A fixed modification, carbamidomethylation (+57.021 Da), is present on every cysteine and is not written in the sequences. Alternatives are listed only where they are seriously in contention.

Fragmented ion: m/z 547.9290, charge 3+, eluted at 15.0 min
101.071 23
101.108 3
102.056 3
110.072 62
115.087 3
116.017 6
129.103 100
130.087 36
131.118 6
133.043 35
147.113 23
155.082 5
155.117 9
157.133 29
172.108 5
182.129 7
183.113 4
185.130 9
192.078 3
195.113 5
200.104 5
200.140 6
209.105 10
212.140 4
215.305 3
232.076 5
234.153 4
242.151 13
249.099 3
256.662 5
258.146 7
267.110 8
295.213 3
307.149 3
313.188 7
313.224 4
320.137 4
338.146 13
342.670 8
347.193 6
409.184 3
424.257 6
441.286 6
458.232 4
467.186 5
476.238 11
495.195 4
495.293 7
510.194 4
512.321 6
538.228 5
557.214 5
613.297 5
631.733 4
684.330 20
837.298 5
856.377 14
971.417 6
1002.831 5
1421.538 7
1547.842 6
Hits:
1) KALQACNGDAHEAEK, 0.99
Mods: only the fixed ones
Error: +4.6 ppm
Bond coverage: 10 of 14
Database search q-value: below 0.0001
Protein match: Elongation factor Ts (tsf, A0A0B7GS02)
Location: 24-38
Order taken from the database: K1-A2, C6-N7, G8-D9, A13-E14
Ion assignments: 101.071: imm. Q, 101.108: a1, 102.056: imm. E, 110.072: imm. H, 129.103: y1-H2O, 130.087: y1-NH3, 133.043: imm. C(cam), 147.113: y1, 157.133: internal AL-CO, 172.108: internal QA-CO, 182.129: b2-H2O, 183.113: b2-NH3, 185.130: internal AL, 200.104: internal QA, 200.140: b2, 209.105: internal AH, 212.140: b4-H2O^2, 232.076: internal AC, 242.151: internal LQ, 249.099: internal HE-H2O, 256.662: b5^2, 258.146: y2-H2O, 267.110: internal HE, 295.213: b3-H2O, 307.149: y5^2, 313.188: internal ALQ, 313.224: b3, 320.137: internal AHE-H2O, 338.146: internal AHE, 342.670: y6^2, 347.193: y3, 409.184: internal AHEA, 424.257: b4-NH3, 441.286: b4, 458.232: y4-H2O, 467.186: internal HEAE, 476.238: y4, 495.293: b5-NH3, 512.321: b5, 557.214: y10-NH3^2, 613.297: y5, 684.330: y6, 856.377: y8

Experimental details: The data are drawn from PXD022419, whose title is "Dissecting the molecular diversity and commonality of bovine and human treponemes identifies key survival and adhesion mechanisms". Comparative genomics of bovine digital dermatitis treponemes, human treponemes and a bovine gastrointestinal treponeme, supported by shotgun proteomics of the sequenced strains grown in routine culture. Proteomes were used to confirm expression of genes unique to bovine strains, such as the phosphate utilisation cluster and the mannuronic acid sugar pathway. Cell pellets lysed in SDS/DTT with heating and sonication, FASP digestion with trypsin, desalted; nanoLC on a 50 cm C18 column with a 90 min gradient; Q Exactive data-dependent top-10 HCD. The sample: material: cell pellet. The digesting enzyme was trypsin. MS used: Q Exactive.